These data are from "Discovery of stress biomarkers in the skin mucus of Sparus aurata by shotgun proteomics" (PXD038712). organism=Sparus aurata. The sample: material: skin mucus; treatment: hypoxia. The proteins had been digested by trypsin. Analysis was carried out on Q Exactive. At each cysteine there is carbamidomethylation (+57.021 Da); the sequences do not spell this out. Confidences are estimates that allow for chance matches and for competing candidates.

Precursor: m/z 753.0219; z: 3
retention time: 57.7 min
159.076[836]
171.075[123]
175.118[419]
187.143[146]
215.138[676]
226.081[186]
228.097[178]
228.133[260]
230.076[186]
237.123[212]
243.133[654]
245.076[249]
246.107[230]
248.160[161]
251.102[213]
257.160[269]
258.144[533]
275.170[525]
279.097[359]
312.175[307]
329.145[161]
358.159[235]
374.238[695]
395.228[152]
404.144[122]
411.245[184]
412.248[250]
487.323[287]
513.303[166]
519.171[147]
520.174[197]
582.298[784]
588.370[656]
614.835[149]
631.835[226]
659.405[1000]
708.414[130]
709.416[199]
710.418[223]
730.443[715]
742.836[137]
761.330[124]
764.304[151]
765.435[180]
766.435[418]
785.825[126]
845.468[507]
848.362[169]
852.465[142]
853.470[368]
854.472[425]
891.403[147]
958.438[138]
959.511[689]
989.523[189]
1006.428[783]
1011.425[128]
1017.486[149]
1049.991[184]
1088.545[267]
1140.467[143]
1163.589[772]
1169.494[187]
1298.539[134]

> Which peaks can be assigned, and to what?
b2 (159.076) | int(TI-CO) (187.143) | int(TI) (215.138) | b3-H2O (228.097) | int(VQ) (228.133) | int(ND) (230.076) | int(ED) (245.076) | b3 (246.107) | int(DY-CO) (251.102) | y2-H2O (257.160) | y2-NH3 (258.144) | y2 (275.170) | int(DY) (279.097) | b4-H2O (329.145) | y3 (374.238) | y4 (487.323) | y5 (588.370) | y6 (659.405) | y7 (730.443) | b14^2 (764.304) | y8 (845.468) | b9 (891.403) | y9 (959.511) | b10 (1006.428) | y19^2 (1049.991) | y10 (1088.545) | b11 (1169.494) | b12 (1298.539)

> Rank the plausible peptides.
SASTGTKEEDYENDAATIVQK, high, 99%

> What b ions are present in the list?
b2, b3, b9, b10, b11, b12 and b14.

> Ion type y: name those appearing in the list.
y2, y3, y4, y5, y6, y7, y8, y9, y10 and y19.

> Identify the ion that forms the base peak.
m/z: 659.405 | Ion: y6 | Description: the last 6 residues (ATIVQK), charge 1+

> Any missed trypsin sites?
Yes; the enzyme missed 1, after K7.